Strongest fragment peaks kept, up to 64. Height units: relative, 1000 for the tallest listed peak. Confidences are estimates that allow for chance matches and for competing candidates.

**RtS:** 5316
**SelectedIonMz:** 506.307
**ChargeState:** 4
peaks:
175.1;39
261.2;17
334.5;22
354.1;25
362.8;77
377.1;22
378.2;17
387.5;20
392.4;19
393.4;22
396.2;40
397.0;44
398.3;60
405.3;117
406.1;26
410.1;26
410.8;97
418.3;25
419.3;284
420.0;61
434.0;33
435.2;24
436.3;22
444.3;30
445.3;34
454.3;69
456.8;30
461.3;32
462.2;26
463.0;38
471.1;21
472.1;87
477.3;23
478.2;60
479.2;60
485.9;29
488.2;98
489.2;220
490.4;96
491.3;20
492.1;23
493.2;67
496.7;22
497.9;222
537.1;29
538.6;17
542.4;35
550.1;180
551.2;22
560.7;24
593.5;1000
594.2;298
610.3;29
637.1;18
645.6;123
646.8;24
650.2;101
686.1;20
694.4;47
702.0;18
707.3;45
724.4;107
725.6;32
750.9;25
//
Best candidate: ARGLPDNISSVLNKLVVVK (very likely)
Chemical formula: C90H160N26O26
Share of listed intensity explained: 39%
Bond coverage: 6 of 18
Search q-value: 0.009
Observed mass: 2021.199 Da
Marked peaks: 398.3 -> b4 | 419.3 -> b8++ | 444.3 -> y4 | 477.3 -> b5-H2O | 550.1 -> y10++ | 593.5 -> y11++ | 610.3 -> b6 | 650.2 -> y12++ | 724.4 -> b7

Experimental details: Source organism: Mus musculus. Recorded for this sample: strain: C57BL/6J; material: soleus muscle; treatment: hypergravity. Protease used: trypsin. The mass spectrometer used for acquisition was LTQ Orbitrap Elite. Expect fragment mass errors of up to 0.5 m/z.